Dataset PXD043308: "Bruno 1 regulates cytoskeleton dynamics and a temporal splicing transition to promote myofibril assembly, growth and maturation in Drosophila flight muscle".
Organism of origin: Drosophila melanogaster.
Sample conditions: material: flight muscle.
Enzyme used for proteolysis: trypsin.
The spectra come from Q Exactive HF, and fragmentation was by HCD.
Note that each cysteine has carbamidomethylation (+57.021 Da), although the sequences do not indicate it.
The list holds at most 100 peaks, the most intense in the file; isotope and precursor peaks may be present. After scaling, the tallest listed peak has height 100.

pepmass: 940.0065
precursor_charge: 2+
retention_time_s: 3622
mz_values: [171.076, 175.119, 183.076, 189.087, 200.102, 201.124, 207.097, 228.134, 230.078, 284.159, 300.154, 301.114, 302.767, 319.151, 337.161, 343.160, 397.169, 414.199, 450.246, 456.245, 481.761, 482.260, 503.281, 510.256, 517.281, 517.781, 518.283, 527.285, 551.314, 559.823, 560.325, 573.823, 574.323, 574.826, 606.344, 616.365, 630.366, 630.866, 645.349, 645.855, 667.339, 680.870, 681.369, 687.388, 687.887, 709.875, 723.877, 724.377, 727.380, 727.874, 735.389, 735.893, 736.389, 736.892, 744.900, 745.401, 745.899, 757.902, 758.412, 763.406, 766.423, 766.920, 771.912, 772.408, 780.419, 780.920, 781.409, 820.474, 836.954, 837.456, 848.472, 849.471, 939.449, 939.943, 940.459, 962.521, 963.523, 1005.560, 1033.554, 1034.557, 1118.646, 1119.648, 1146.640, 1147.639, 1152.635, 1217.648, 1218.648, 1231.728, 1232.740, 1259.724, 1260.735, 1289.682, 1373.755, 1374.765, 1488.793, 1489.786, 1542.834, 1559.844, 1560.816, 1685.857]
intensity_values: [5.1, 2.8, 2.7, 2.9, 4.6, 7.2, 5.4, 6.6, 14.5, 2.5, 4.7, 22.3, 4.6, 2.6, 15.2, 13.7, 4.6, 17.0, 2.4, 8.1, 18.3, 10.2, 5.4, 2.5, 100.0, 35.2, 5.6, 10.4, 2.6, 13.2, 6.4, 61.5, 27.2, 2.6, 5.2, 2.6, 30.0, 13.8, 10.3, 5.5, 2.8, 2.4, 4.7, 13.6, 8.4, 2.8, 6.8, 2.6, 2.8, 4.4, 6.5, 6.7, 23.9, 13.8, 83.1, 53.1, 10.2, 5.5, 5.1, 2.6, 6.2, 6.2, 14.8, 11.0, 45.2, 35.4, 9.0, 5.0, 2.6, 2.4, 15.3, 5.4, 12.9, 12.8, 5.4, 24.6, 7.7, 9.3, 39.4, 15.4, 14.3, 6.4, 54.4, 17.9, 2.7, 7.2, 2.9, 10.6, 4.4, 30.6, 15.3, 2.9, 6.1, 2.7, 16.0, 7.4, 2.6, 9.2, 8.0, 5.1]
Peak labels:
y2 +ST	207.097
y14	1542.834
b2 +AQ	200.102
b3 +H	337.161
b4 +I	450.246
b5 +R	606.344
b6 +E	735.389
b7 +L	848.472
b8 +N	962.521
b8^2	481.761
b9 +A	1033.554
b9^2	517.281
b10 +L	1146.640
b10^2	573.823
b11 +L	1259.724
b11^2	630.366
b12 +N	1373.755
b12^2	687.388
b13 +D	1488.793
b13^2	744.900
b14 +A	1559.844
b14^2	780.419
b15^2 +I	836.954
y2-H2O	189.087
y14-NH3^2	763.406
b2-NH3	183.076
b3-H2O	319.151
b13-H2O^2	735.893
b13-NH3^2	736.389
b14-NH3^2	771.912
a7	820.474
a9	1005.560
a10	1118.646
a11	1231.728
internal IS	201.124
internal LN	228.134
internal ND	230.078
internal DAI	300.154
internal NDA	301.114
internal LND	343.160
internal LNDA	414.199
internal LLND	456.245
b8^2 iso1	482.260
b9^2 iso1	517.781
b9^2 iso2	518.283
b10^2 iso1	574.323
b10^2 iso2	574.826
b11^2 iso1	630.866
b12^2 iso1	687.887
b13-NH3^2 iso1	736.892
b13^2 iso1	745.401
b13^2 iso2	745.899
b14-NH3^2 iso1	772.408
b14^2 iso1	780.920
b15^2 iso1	837.456
b7 iso1	849.471
b8 iso1	963.523
b9 iso1	1034.557
a10 iso1	1119.648
b10 iso1	1147.639
a11 iso1	1232.740
b11 iso1	1260.735
b12 iso1	1374.765
b13 iso1	1489.786
Putative peptide: AQHIRELNALLNDAIST
Confidence in the match: 0.99
Competing matches: none found
Elemental formula: C80H135N25O27
Calculated monoisotopic mass: 1877.9959 Da
Precursor mass error: +1.3 ppm
Bond coverage: 14 of 16
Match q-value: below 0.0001
From protein: 2-oxoglutarate dehydrogenase, mitochondrial (Ogdh1, A8JNU6)
Stretches of unproven order: A1-Q2, S16-T17